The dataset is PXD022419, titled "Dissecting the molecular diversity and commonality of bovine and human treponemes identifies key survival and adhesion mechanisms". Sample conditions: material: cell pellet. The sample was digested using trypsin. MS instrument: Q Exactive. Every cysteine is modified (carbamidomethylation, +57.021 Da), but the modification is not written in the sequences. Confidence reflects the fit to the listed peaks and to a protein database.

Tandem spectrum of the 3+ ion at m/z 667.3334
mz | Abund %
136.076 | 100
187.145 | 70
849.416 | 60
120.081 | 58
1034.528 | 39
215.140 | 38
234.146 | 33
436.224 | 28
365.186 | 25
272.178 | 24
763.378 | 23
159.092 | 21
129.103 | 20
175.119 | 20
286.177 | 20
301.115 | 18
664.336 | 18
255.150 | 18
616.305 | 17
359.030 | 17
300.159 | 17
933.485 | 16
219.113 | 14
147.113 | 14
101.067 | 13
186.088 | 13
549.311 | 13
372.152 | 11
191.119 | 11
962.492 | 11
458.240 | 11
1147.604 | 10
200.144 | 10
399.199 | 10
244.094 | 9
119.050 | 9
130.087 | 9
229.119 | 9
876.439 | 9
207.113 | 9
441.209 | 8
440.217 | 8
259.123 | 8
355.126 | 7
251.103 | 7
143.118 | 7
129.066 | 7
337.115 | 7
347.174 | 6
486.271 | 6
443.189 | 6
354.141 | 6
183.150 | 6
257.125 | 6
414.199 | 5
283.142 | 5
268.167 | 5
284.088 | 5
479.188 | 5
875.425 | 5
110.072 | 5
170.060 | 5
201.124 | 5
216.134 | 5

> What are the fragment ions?
120.081 (imm F) | 129.066 (internal-GA) | 129.103 (y1-H2O) | 130.087 (y1-NH3) | 136.076 (imm Y) | 147.113 (y1) | 186.088 (internal-QG) | 187.145 (a2) | 191.119 (internal-AF-CO) | 201.124 (internal-DL-CO) | 215.140 (b2) | 216.134 (y2-H2O) | 219.113 (internal-AF) | 229.119 (internal-DL) | 234.146 (y2) | 244.094 (internal-QD) | 257.125 (internal-AQG) | 268.167 (b3-H2O) | 286.177 (b3) | 300.159 (internal-DLA) | 301.115 (internal-GQD) | 347.174 (y3-H2O) | 365.186 (y3) | 372.152 (internal-QGAD) | 414.199 (internal-LGQD) | 436.224 (y4) | 486.271 (b5-H2O) | 549.311 (y5) | 664.336 (y6) | 849.416 (y8) | 875.425 (b9) | 962.492 (y9)

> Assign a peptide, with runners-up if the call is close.
TLAFAQGADYLGQDLAMSK
Conf.: 99%
Not ruled out: none in contention
Another precursor seems to contribute: WLTGLFGTPADR, charge 2, m/z 667.35; its peaks: 175.119 (y1) | 458.240 (b4) | 616.305 (y6) | 763.378 (y7) | 933.485 (y9) | 1034.528 (y10)